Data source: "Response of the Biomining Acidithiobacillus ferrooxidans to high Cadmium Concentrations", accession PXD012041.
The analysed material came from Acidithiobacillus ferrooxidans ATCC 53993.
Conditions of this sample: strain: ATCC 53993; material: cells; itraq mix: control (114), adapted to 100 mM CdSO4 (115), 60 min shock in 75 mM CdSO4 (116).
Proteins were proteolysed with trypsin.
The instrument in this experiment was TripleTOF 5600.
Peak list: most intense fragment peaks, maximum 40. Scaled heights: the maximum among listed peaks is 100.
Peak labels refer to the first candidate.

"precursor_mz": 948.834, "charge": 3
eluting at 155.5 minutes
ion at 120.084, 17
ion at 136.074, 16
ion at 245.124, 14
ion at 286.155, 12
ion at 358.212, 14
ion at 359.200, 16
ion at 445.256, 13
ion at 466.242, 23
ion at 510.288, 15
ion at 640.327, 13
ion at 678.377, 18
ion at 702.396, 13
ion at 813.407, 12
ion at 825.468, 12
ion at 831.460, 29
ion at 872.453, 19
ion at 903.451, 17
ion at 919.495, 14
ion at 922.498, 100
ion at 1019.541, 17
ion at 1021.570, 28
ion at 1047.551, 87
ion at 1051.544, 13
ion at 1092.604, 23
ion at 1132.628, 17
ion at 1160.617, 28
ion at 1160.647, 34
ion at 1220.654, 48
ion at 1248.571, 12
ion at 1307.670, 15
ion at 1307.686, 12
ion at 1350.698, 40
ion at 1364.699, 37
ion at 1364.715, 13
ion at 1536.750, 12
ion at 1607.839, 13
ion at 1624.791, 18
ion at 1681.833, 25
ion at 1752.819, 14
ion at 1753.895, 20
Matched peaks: 466.242 y(3) +YQR, 678.377 y(5) +LV, 825.468 y(6) +F, 922.498 y(7) +P, 1021.570 y(8) +V, 1092.604 y(9) +A, 1220.654 y(11) +GA, 831.460 b(5), 1047.551 b(7) +SE, 1160.647 b(8) +L, 1307.686 b(9) +F, 1364.715 b(10) +G, 1624.791 b(12) +ME, 1681.833 b(13) +G, 1752.819 b(14) +A, 286.155 y(2)-NH3, 903.451 b(15)-H2O++, 1132.628 a(8), 245.124 internal PF, 136.074 immonium Y
Peptide matches: {"[iTRAQ4plex]-LDGK[iTRAQ4plex]ESELFGMEGAAVPFLVYQR": "99%"}
Modifications: an iTRAQ 4-plex tag on the N-terminus and an iTRAQ 4-plex tag on K4
Calculated monoisotopic mass: 2843.4771 Da
Explained intensity: 61%
Backbone bonds with an ion: 13 of 22
Source protein: Thiol:disulfide interchange protein (DN052_06825, A0A2W1K6T8)
Observed mass: 2843.480 Da
Stretches of unproven order: L1-E5, S6-E7, M11-E12, L19-V20, Y21-R23